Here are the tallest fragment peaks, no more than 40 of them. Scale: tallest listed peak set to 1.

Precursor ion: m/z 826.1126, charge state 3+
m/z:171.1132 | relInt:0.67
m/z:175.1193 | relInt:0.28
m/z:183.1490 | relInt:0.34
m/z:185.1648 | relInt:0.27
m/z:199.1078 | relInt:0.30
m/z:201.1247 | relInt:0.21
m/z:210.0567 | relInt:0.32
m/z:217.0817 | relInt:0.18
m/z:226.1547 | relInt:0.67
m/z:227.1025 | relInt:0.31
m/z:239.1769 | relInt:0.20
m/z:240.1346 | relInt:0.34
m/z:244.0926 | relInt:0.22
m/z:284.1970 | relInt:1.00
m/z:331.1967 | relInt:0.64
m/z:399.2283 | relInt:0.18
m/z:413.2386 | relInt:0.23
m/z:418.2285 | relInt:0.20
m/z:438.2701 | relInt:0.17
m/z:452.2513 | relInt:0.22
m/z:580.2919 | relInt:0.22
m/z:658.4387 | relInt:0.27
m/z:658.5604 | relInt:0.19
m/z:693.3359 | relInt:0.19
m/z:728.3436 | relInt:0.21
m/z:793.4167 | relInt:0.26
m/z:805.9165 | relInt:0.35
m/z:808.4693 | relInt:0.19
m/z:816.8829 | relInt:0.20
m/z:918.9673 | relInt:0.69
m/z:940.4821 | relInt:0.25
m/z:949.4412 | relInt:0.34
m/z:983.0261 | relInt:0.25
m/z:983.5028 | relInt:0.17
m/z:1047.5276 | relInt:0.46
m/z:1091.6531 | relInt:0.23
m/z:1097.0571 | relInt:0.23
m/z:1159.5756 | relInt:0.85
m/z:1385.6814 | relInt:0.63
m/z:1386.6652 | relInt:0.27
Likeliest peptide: VAIVEKPEPKPEPITETEASPSK
Estimated probability: 99%
Close rivals: nothing close
Mods: none | Formula: C110H182N26O38 | Mass error: +2.1 ppm | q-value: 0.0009 | Protein's organism: Caenorhabditis elegans
Peak annotations: b3 284.1970; y11 1159.5756; y17++ 918.9673; b2 171.1132; int(KP) 226.1547; y3 331.1967; y13 1385.6814; y19++ 1047.5276; y15++ 805.9165; y9 949.4412; int(PE) 227.1025; int(PE-CO) 199.1078; y18++ 983.0261; int(AIVE) 413.2386; b10 1091.6531; y20++ 1097.0571; y11++ 580.2919; int(KPEP) 452.2513; y4 418.2285; y13++ 693.3359

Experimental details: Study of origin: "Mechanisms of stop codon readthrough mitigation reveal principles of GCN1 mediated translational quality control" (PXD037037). The study's record names Caenorhabditis elegans and Homo sapiens. The proteins underwent trypsin digestion. Fragmentation was carried out by HCD, with Q Exactive HF as the instrument.